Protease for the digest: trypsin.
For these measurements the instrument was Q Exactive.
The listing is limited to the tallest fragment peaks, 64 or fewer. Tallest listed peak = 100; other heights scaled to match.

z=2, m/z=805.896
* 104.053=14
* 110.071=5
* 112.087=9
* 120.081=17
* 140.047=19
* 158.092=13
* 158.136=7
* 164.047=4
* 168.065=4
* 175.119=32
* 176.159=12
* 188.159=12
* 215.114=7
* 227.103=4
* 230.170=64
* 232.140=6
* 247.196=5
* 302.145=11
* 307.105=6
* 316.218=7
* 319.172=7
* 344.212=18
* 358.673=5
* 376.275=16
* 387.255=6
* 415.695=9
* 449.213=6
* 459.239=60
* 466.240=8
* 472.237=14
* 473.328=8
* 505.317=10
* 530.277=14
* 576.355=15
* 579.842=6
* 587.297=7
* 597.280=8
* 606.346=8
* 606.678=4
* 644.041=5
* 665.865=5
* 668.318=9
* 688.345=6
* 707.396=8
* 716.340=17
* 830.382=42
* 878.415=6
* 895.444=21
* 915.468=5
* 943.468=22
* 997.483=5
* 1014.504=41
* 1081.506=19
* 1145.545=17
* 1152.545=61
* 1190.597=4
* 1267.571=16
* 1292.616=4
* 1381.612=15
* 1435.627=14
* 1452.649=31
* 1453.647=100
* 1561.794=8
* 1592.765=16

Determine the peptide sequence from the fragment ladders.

With m/z 805.896 and charge 2+, the precursor has a neutral mass of 1609.777 Da.

y ions: C-terminus first, starting mass water plus a proton (19.018):
y1 175.119: +156.101 = R
y2 232.140: +57.021 = G
y3 319.172: +87.032 = S
y4 466.240: +147.068 = F
y5 597.280: +131.040 = M
y6 668.318: +71.038 = A
y8 895.444: +227.126 = a gap that may be A + R, or L/I + N, or Q + V (this step gives no order)
y? 1081.506: +186.062 = a gap that may be W, or A + D, or E + G (this step gives no order)
y? 1152.545: +71.039 = A
y? 1267.571: +115.026 = D
Mass difference, last y ion to MH+: 343.21 = N with the terminal +229.16

b series from the N-terminal end, starting value H+ (1.007):
b1 344.212: +343.205 = N with the terminal +229.16
b2 459.239: +115.027 = D
b3 530.277: +71.038 = A
b4 587.297: +57.020 = G
b5 716.340: +129.043 = E
b6 830.382: +114.042 = N
b7 943.468: +113.086 = L/I
b8 1014.504: +71.036 = A
b9 1145.545: +131.041 = M
b10 1292.616: +147.071 = F
What remains between the final b ion and the whole peptide (MH+, less water)? 300.16 = unidentified residues

The peptide assignment is (tmt)-NDAGENLAMFSGR, for which the calculated mass is 1609.772 Da. These steps cannot tell L from I.

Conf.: 0.99
Peak labels: 230.170: whole tag | 1152.545: y11 | 459.239: b2 | 830.382: b6 | 1014.504: b8 | 175.119: y1 | 943.468: b7 | 895.444: y8 | 1081.506: y10 | 344.212: b1 | 120.081: immonium F | 716.340: b5 | 1145.545: b9 | 1267.571: y12 | 530.277: b3 | 104.053: immonium M | 158.092: y1-NH3 | 302.145: y3-NH3 | 668.318: y6 | 112.087: immonium R-NH3 | 466.240: y4 | 597.280: y5 | 215.114: y2-NH3 | 316.218: a1 | 587.297: b4 | 319.172: y3 | 878.415: y8-NH3 | 688.345: a5 | 449.213: y4-NH3 | 232.140: y2 | 915.468: a7 | 997.483: b8-NH3 | 1292.616: b10